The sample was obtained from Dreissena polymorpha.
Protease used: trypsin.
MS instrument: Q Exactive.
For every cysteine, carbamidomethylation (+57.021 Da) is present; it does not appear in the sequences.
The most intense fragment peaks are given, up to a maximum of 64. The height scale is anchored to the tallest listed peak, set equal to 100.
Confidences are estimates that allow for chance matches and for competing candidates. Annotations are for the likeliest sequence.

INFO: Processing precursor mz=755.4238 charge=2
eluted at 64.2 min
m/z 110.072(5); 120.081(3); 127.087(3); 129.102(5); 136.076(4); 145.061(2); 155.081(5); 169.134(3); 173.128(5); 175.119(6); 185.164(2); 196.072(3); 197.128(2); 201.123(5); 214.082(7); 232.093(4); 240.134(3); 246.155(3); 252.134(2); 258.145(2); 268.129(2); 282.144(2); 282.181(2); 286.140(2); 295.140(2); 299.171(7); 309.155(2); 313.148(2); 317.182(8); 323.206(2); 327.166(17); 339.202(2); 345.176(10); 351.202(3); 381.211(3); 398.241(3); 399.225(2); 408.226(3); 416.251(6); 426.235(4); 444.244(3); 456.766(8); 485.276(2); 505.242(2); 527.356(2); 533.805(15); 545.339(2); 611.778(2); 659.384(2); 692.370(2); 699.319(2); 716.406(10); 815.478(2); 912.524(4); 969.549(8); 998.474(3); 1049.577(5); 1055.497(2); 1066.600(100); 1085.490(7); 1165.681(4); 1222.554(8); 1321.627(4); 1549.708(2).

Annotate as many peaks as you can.
175.119 [y1], 545.339 [y5], 659.384 [y6], 716.406 [y7], 815.478 [y8], 912.524 [y9], 456.766 [y9 2+], 969.549 [y10], 485.276 [y10 2+], 1066.600 [y11], 533.805 [y11 2+], 1165.681 [y12], 145.061 [b2], 232.093 [b3], 345.176 [b4], 444.244 [b5], 1049.577 [y11-NH3], 214.082 [b3-H2O], 327.166 [b4-H2O], 426.235 [b5-H2O], 317.182 [a4], 416.251 [a5], 127.087 [internal PG-CO], 155.081 [internal PG], 169.134 [internal VP-CO], 173.128 [internal SL-CO], 197.128 [internal VP], 201.123 [internal SL], 240.134 [internal AVS-H2O], 252.134 [internal PGP], 258.145 [internal AVS], 351.202 [internal VPGP], 408.226 [internal PGPVG]

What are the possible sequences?
GSSLVPGPVGNAVSLR 0.99

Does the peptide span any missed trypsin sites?
No.

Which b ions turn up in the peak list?
b2, b3, b4 and b5.